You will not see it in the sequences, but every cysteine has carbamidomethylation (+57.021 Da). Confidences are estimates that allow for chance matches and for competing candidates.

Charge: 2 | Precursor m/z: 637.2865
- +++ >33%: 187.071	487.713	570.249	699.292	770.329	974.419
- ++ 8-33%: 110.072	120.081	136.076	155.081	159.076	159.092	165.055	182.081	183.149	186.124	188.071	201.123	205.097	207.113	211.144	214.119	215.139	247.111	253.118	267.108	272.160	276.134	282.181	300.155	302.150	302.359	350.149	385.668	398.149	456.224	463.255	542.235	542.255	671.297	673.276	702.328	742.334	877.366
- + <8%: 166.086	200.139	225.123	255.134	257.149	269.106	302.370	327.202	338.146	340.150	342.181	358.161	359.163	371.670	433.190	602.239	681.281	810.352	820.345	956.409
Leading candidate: DAIPGFMHEAW - near certain, 99%
Modifications: none
Chemical formula: C59H80N14O16S
Mass error: -1.0 ppm
Bond coverage: 8 of 10
Neutral mass: 1272.558 Da
Peptide ends: one end was not made by the enzyme
Residues whose order the peaks leave open: D1-A2, H8-E9
Ion assignments: [(110.07, "immonium H"), (120.08, "immonium F"), (159.08, "a2"), (159.09, "immonium W"), (187.07, "b2"), (205.10, "y1"), (272.16, "a3"), (276.13, "y2"), (282.18, "internal AIP"), (300.16, "b3"), (302.15, "internal PGF"), (338.15, "internal HEA"), (398.15, "internal MHE"), (433.19, "internal PGFM"), (487.71, "y8^2"), (542.24, "y4"), (570.25, "internal PGFMH"), (673.28, "y5"), (699.29, "internal PGFMHE"), (820.35, "y6"), (877.37, "y7"), (956.41, "y8-18"), (974.42, "y8")]

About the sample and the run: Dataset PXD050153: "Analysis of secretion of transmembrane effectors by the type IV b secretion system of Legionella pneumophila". Sample: Legionella pneumophila. Digestion was done with trypsin. Run on Q Exactive, fragmented with HCD.